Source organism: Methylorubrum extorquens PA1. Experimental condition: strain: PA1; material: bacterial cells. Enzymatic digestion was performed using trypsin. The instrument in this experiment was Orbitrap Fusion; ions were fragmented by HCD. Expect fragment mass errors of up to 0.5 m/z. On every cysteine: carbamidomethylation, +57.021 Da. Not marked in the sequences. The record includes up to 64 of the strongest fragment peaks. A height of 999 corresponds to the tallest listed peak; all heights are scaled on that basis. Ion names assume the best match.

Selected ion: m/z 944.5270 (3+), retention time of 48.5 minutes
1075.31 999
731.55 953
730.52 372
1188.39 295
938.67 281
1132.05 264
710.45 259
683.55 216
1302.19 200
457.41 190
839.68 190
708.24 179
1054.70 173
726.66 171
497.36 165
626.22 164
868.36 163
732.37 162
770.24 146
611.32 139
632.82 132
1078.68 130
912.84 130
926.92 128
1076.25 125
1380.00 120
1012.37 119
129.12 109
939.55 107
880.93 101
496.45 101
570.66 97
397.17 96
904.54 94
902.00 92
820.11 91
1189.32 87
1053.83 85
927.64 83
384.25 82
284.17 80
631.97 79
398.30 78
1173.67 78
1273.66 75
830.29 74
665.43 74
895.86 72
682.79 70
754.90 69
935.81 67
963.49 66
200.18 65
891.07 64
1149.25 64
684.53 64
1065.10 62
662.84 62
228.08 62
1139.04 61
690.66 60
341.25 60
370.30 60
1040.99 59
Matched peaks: [(726.66, "y8"), (839.68, "y9"), (1380.00, "y14"), (690.66, "y14²⁺"), (1075.31, "y21²⁺"), (1132.05, "y22²⁺"), (830.29, "y24³⁺"), (1273.66, "y25²⁺"), (1302.19, "y26²⁺"), (868.36, "y26³⁺"), (683.55, "b7"), (1053.83, "b20²⁺"), (1139.04, "b22²⁺"), (457.41, "y5 or b5"), (1188.39, "y23²⁺ or b23²⁺"), (938.67, "precursor-H2O³⁺"), (684.53, "b7 iso1")]
Candidates:
  TKGGIIIPDTAKEKPQEGEIVAVGPGAR (confidence 0.90)
PTMs: none | Calculated mass: 2830.5553 Da | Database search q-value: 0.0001 | Neutral mass: 2830.559 Da | Stretches of unproven order: T1-K2, P8-K14, P15-E19, V21-A22, V23-R28